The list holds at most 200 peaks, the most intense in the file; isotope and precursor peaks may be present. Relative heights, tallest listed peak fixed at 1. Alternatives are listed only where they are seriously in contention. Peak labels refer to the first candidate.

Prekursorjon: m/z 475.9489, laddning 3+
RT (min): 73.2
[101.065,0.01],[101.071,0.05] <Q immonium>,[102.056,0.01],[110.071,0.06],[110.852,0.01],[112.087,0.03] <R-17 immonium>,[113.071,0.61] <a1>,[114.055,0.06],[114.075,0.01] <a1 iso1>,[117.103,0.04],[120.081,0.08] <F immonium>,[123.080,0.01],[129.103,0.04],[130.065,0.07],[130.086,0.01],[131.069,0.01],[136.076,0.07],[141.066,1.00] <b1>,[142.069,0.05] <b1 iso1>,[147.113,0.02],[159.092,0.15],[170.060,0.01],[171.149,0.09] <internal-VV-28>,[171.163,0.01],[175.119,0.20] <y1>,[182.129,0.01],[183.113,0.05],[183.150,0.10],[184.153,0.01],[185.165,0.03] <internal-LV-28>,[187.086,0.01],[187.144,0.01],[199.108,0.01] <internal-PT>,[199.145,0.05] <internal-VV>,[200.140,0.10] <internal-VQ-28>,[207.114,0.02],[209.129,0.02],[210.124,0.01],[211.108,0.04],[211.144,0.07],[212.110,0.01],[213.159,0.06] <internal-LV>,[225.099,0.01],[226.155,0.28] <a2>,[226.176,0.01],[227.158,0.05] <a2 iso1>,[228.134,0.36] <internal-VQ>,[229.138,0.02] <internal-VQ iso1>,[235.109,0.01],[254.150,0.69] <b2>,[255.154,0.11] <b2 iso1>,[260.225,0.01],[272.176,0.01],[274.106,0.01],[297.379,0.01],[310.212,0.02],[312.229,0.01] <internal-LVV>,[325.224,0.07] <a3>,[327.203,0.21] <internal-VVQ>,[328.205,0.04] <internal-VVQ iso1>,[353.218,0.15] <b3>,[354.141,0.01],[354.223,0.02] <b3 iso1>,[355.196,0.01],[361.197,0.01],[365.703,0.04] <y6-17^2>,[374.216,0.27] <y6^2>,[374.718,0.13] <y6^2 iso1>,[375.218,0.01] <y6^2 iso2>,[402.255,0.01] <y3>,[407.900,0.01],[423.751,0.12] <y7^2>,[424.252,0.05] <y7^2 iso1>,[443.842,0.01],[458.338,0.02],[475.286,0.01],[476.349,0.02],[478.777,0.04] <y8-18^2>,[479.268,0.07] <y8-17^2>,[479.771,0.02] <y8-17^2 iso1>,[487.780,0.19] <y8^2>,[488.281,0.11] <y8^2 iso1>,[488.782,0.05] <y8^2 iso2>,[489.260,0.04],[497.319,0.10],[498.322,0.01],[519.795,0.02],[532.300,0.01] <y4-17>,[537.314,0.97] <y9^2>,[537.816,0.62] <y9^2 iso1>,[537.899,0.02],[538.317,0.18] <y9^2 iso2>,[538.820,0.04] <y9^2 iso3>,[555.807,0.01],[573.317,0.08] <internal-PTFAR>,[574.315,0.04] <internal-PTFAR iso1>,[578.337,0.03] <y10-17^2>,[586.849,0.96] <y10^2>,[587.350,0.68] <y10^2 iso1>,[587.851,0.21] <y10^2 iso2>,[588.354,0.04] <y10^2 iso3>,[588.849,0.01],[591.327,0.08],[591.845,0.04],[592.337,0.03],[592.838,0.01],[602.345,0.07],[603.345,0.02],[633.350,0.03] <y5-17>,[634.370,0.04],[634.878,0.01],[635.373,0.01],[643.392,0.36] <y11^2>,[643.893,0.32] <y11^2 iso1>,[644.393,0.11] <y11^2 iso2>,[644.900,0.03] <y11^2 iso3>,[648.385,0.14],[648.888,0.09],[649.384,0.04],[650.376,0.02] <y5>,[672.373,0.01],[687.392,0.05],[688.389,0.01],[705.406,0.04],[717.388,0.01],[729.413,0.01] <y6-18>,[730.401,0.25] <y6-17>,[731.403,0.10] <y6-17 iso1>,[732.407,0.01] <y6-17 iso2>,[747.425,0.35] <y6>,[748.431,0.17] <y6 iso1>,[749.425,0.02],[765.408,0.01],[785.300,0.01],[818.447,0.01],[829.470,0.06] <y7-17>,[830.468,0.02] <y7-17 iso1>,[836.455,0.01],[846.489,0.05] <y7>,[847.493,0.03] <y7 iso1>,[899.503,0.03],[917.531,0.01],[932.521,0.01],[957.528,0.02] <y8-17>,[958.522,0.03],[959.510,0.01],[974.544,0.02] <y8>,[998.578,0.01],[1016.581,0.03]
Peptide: (carb)-PLVVQVPTFARR
Conf.: confident
Not ruled out: -
Chemical formula: C65H108N20O16
Theoretical neutral mass: 1424.8252 Da
Intensity explained: 83%
Protein match: E3 SUMO-protein ligase CBX4 (CBX4, O00257)
Position in protein: 78-89
Neutral mass: 1424.825 Da

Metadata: Biological source: Homo sapiens. The sample: strain: U2OS; treatment: untreated; time: 0 h; extract: His10-SUMO-2 conjugate purification (denaturing). The sample was digested using trypsin. The technique used to fragment the peptides was HCD.